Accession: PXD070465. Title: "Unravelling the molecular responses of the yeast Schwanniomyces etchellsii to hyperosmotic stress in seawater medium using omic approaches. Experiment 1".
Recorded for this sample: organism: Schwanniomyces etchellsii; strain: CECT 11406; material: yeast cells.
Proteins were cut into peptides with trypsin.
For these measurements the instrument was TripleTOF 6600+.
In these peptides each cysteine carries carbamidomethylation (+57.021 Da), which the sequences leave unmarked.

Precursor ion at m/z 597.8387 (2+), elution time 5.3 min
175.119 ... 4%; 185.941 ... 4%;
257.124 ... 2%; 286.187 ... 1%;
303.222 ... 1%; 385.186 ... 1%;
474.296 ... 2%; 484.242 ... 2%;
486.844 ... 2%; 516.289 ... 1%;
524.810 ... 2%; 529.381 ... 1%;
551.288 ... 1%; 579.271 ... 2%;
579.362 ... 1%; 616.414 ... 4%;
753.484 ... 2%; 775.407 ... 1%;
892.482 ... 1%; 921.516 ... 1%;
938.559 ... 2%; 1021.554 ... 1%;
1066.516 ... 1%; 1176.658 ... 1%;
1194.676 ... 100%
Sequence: GAQQGHSLLKR
Confidence in the match: 99%
Molecular formula: C50H87N19O15
Calculated mass: 1193.6629 Da
Matched intensity: 85%
Bonds covered: 6 of 10
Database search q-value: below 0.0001
Precursor neutral mass: 1193.663 Da
Residues the ladder does not order: G1-Q3, L8-K10
Peak assignments: y1 at 175.119; b3 at 257.124; y2-NH3 at 286.187; b4 at 385.186; y9-H2O++ at 524.810; y4 at 529.381; b6 at 579.271; y5 at 616.414; y6 at 753.484; y8-NH3 at 921.516; y8 at 938.559; parent at 1194.676